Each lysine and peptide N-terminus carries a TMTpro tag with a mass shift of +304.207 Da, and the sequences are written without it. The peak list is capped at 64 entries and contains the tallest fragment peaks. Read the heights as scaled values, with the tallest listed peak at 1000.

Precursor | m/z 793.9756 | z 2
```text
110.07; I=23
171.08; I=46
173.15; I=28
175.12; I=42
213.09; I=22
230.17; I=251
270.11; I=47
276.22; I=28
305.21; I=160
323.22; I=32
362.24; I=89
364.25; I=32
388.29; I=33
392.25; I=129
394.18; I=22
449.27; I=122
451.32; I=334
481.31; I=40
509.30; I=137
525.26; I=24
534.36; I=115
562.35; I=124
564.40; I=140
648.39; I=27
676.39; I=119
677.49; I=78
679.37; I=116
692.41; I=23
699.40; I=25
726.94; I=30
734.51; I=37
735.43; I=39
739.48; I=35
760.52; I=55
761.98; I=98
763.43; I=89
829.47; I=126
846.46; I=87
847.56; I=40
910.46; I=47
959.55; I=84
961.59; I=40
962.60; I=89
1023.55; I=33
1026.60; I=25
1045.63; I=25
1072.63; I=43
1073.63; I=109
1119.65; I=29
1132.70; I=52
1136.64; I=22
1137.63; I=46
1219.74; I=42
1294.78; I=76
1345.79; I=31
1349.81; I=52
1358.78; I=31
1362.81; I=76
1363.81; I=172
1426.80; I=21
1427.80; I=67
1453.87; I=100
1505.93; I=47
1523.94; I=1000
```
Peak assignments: intact tag at 305.21, a1 at 364.25, b1 at 392.25, b2 at 449.27, y1 at 451.32, a3 at 534.36, b3 at 562.35, y2 at 564.40, a4 at 648.39, b4 at 676.39, y3 at 677.49, a5 at 735.43, y4-CH4SO at 760.52, precursor-CH4SO²⁺ at 761.98, b5 at 763.43, b6-CH4SO at 846.46, y5-CH4SO at 847.56, b6 at 910.46, b7-CH4SO at 959.55, b7 at 1023.55, b8-CH4SO at 1072.63
Ranked matches:
1. SGINSM(+15.99)LLK [very strong, 99%]
Precursor mass error: +0.5 ppm | Cleavages seen: 8 of 8 | Precursor neutral mass: 1585.937 Da | Order taken from the database: none

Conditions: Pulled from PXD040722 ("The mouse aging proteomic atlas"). The sample analysed here came from Mus musculus. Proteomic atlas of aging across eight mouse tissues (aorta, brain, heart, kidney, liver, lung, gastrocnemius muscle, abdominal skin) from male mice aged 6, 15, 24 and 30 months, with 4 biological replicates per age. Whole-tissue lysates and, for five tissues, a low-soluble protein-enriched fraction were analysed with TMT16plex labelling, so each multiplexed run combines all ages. The sample: strain: C57BL/6J; genotype: wild type; mixed in run: ages 6, 15, 24 and 30 months. Digestion protease: trypsin. These spectra were measured on Orbitrap Fusion Lumos.